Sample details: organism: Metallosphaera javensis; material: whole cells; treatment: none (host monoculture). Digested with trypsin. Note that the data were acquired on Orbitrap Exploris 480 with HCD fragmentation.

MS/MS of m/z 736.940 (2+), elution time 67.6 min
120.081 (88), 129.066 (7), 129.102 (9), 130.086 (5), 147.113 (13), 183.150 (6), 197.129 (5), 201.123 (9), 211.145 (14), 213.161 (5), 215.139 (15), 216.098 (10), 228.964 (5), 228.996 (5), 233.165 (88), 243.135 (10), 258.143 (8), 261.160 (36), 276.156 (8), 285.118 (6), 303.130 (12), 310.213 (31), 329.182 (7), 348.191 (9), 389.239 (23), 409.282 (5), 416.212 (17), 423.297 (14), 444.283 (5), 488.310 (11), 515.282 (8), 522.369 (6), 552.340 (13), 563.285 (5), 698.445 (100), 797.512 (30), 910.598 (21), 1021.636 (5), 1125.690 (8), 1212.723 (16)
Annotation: no assignments
Possible sequences: unidentified
Observed mass: 1471.865 Da